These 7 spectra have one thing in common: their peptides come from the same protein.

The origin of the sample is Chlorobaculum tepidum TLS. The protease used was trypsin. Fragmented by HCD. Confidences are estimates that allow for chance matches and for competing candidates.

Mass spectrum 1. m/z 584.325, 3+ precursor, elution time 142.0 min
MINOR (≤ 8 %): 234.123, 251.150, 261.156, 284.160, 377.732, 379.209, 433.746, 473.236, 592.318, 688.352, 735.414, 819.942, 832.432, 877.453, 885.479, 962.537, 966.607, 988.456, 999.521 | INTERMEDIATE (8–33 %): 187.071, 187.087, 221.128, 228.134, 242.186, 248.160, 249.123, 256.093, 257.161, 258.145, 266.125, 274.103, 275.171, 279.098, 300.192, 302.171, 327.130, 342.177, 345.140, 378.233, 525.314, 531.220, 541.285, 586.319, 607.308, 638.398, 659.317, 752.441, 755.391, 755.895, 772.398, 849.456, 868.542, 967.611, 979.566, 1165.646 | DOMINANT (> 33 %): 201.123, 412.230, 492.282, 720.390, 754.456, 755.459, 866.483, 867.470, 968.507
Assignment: LKADSAWLNNLLHQK, 0.99
Assigned peaks:
- b2, 242.186
- int(ADS-18), 256.093
- y2-18, 257.161
- b5(2+), 258.145
- int(ADS), 274.103
- y2, 275.171
- int(LNN), 342.177
- int(ADSA), 345.140
- int(LHQ), 379.209
- y3, 412.230
- y7(2+), 433.746
- y4, 525.314
- b6, 586.319
- y5, 638.398
- y6-17, 735.414
- y6, 752.441
- y13(2+), 755.391
- y13(2+) isotope, 755.895
- b7, 772.398
- y7-17, 849.456
- y7, 866.483
- b8-18, 867.470
- b8, 885.479
- y8-17, 962.537
- y8, 979.566
- b9, 999.521
- y9, 1165.646

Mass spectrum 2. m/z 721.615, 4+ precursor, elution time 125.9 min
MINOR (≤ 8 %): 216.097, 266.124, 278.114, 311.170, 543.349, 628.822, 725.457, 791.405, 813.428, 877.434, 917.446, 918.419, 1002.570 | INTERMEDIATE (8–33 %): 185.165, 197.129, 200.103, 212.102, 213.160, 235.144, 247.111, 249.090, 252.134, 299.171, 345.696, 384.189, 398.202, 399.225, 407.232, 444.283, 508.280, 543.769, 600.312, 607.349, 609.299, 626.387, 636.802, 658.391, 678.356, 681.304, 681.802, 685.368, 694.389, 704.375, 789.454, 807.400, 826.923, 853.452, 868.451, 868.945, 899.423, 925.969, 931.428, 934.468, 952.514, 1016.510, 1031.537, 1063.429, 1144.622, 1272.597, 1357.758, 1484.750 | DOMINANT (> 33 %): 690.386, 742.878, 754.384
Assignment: VIAEHQPSSHLGLDPATNYVM[Oxidation]VTM[Oxidation]LK, 0.99
Assigned peaks:
- a2, 185.165
- b2, 213.160
- int(TN), 216.097
- int(VM[Oxidation]), 247.111
- int(TM[Oxidation]), 249.090
- int(HQ), 266.124
- int(NY), 278.114
- int(PATN), 384.189
- int(LGLD), 399.225
- y3, 407.232
- y4-64, 444.283
- y4, 508.280
- y5-64, 543.349
- b10(2+), 543.769
- b11(2+), 600.312
- y5, 607.349
- b12(2+), 628.822
- b6, 678.356
- b13(2+), 685.368
- y6-64, 690.386
- b14(2+), 742.878
- y6, 754.384
- y7-64, 789.454
- b15(2+), 791.405
- b16(2+), 826.923
- y7, 853.452
- b18(2+), 934.468
- y8-64, 952.514
- y8, 1016.510
- b14, 1484.750

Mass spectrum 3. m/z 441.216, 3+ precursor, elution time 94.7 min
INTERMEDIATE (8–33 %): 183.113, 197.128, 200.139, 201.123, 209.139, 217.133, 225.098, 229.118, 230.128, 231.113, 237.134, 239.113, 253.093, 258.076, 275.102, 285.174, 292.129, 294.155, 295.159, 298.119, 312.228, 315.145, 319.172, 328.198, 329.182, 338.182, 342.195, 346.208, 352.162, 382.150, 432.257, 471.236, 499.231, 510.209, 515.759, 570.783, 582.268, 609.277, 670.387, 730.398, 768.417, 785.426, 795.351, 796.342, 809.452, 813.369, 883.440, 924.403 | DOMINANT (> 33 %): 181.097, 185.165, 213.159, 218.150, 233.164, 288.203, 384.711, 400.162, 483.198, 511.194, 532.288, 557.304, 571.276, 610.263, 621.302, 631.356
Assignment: YQFDHVWQAK, 0.99
Assigned peaks:
- y2-18, 200.139
- y2-17, 201.123
- y2, 218.150
- b2-17, 275.102
- b2, 292.129
- y3-18, 328.198
- y3-17, 329.182
- y3, 346.208
- int(DHV), 352.162
- y6(2+), 384.711
- int(FDH), 400.162
- int(FDHV), 499.231
- y8(2+), 515.759
- y4, 532.288
- y9-18(2+), 570.783
- y9-17(2+), 571.276
- y5, 631.356
- y6, 768.417
- y7, 883.440

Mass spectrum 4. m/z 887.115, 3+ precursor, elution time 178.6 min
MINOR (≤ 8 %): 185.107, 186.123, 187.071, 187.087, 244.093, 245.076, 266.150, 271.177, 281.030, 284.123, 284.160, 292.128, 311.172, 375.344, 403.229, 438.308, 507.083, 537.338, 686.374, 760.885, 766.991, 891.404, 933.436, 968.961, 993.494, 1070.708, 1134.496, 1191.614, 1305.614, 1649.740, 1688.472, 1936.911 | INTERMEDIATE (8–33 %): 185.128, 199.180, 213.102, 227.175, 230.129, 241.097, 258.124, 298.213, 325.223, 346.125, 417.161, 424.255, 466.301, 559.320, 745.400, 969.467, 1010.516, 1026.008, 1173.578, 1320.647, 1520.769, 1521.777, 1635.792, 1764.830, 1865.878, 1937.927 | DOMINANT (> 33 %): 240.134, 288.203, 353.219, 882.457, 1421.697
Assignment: WAPAALIATEDVTFYQHWGVDLR, 0.99
Assigned peaks:
- int(AL), 185.128
- int(LI-28), 199.180
- int(LI), 227.175
- a2, 230.129
- int(APA), 240.134
- int(ED), 245.076
- b2, 258.124
- y2-17, 271.177
- y2, 288.203
- int(YQ), 292.128
- int(ALI), 298.213
- int(APAA), 311.172
- int(TED), 346.125
- int(PAAL), 353.219
- y3, 403.229
- int(ATED), 417.161
- int(PAALI), 466.301
- int(PAALIA), 537.338
- y5, 559.320
- y6, 745.400
- y12(2+), 760.885
- y7, 882.457
- y15(2+), 933.436
- y16(2+), 968.961
- y16(2+) isotope, 969.467
- y8-17, 993.494
- y8, 1010.516
- y9, 1173.578
- y10, 1320.647
- y11, 1421.697
- y12, 1520.769
- y12 isotope, 1521.777
- y13, 1635.792
- y14, 1764.830
- y15, 1865.878
- y16, 1936.911
- y16 isotope, 1937.927

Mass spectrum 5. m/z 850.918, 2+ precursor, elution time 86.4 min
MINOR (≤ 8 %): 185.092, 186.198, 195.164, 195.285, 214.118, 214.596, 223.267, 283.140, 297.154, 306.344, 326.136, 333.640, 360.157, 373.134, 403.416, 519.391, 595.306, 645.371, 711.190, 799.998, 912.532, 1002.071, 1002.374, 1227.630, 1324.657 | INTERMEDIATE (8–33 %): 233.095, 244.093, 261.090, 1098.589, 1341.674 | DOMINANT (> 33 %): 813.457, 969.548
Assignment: EMVNEEGVPANTALAR, 0.99
Assigned peaks:
- int(VN), 214.118
- a2, 233.095
- int(NE), 244.093
- b2, 261.090
- int(PAN), 283.140
- b3, 360.157
- int(NEE), 373.134
- y6, 645.371
- y8, 813.457
- y9, 912.532
- y10, 969.548
- y11, 1098.589
- y12, 1227.630
- y13-17, 1324.657
- y13, 1341.674

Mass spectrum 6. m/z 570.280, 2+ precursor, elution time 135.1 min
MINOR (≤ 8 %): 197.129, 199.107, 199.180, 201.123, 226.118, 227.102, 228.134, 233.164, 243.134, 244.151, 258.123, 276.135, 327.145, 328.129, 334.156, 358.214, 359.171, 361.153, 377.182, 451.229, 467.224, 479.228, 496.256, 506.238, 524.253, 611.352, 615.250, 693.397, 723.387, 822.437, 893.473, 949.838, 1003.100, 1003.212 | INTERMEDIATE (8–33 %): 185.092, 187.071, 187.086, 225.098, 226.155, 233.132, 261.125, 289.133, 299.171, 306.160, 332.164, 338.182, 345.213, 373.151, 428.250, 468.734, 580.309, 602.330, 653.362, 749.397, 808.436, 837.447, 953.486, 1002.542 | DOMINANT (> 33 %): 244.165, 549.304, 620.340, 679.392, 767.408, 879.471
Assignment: DAWFAGFTPK, 0.99
Assigned peaks:
- b2, 187.071
- int(TP), 199.107
- y2-18, 226.155
- y2, 244.165
- int(AW), 258.123
- int(FAG), 276.135
- int(WF-28), 306.160
- int(WF), 334.156
- y3, 345.213
- b3, 373.151
- int(AGFT), 377.182
- y8-17(2+), 468.734
- y5, 549.304
- y6-18, 602.330
- y6, 620.340
- y7-18, 749.397
- y7, 767.408
- y8, 953.486

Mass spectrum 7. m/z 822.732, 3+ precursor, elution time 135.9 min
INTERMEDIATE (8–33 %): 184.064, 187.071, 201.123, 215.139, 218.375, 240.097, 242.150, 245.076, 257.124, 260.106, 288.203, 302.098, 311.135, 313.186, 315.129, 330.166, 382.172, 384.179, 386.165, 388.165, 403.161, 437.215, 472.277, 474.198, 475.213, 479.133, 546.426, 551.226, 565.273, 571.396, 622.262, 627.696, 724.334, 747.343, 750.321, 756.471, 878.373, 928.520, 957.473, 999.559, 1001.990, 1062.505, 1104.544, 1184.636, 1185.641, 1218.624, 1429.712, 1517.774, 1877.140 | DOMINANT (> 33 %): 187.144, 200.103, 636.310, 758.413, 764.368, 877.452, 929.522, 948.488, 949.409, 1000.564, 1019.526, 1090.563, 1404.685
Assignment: MQQYAQQAIGEQAAALQAQFDR, 0.99
Assigned peaks:
- int(GE), 187.071
- int(AQ), 200.103
- int(LQ), 242.150
- int(QQ), 257.124
- b2, 260.106
- int(QAI), 313.186
- int(GEQ), 315.129
- int(GEQA), 386.165
- b3, 388.165
- y3, 437.215
- b4, 551.226
- y4, 565.273
- b5, 622.262
- y5, 636.310
- y6-17, 747.343
- b6, 750.321
- y6, 764.368
- y7, 877.452
- y8, 948.488
- y9, 1019.526
- b9, 1062.505
- y10, 1090.563
- y11, 1218.624
- y13, 1404.685
- y14, 1517.774

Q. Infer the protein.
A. Penicillin-binding protein 1 (ponA, Q8KFZ4).

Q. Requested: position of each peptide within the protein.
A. WAPAALIATEDVTFYQHWGVDLR (76-98), MQQYAQQAIGEQAAALQAQFDR (298-319), EMVNEEGVPANTALAR (340-355), LKADSAWLNNLLHQK (356-370), YQFDHVWQAK (403-412), VIAEHQPSSHLGLDPATNYVMVTMLK (553-578), DAWFAGFTPK (611-620).

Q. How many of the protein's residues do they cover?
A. Out of 763 residues, 122; that is 16%.